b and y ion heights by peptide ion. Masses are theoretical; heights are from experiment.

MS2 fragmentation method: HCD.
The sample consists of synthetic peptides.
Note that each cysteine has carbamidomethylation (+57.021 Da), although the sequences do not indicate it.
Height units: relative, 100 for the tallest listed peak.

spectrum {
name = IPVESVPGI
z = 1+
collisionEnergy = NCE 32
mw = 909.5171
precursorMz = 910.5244
mz;int;Ion
189.123;1;y2
211.144;37;b2
286.176;100;y3
310.213;28;b3
385.245;13;y4
439.255;69;b4
526.287;91;b5
625.356;63;b6
722.408;3;b7
779.430;3;b8
797.440;3;y8
}

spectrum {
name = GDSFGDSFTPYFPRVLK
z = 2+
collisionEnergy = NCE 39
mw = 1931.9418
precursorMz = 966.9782
mz;int;Ion
147.113;8;y1
173.056;14;b2
260.088;30;b3
260.197;4;y2
359.265;4;y3
407.156;13;b4
464.178;2;b5
510.305;3;y8^2+
515.366;2;y4
612.419;44;y5
759.488;15;y6
922.551;10;y7
1019.604;100;y8
1120.651;25;y9
1267.720;12;y10
1354.752;16;y11
1469.779;5;y12
1526.800;8;y13
}

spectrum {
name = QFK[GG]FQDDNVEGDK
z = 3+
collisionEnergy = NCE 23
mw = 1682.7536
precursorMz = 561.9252
mz;int;Ion
147.113;9;y1
274.140;4;y5^2+
276.134;8;b2
319.161;31;y3
331.161;5;y6^2+
333.174;6;b4^2+
397.203;11;b5^2+
446.188;19;y8^2+
448.204;84;y4
454.717;7;b6^2+
510.217;18;y9^2+
512.230;5;b7^2+
547.272;41;y5
569.252;6;b8^2+
583.752;11;y10^2+
618.786;6;b9^2+
661.315;45;y6
665.341;17;b4
704.821;44;y11^2+
776.342;55;y7
778.355;17;y12^2+
793.399;5;b5
891.369;100;y8
1019.428;9;y9
}

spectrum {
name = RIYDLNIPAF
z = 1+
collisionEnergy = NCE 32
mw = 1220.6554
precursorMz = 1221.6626
mz;int;Ion
166.086;1;y1
270.192;3;b2
334.176;10;y3
433.256;6;b3
447.260;2;y4
548.283;100;b4
661.367;7;b5
775.410;23;b6
888.494;14;b7
985.547;2;b8
1056.584;8;b9
}

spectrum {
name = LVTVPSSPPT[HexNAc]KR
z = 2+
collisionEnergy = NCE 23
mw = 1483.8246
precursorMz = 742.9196
mz;int;Ion
213.160;8;b2
314.207;20;b3
413.276;15;b4
536.785;33;y8^2+
586.320;6;y9^2+
636.843;20;y10^2+
801.446;9;y5
888.479;5;y6
975.511;2;y7
1072.563;100;y8
1272.679;2;y10
}

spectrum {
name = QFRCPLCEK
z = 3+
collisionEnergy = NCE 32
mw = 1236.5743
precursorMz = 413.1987
mz;int;Ion
147.113;37;y1
276.155;18;y2
296.637;3;b4^2+
323.665;8;y5^2+
345.163;3;b5^2+
432.235;22;b3
436.186;100;y3
481.720;14;b7^2+
546.242;15;b8^2+
549.270;33;y4
555.265;18;y8^2+
592.266;7;b4
646.323;27;y5
802.403;1;b6
806.354;3;y6
}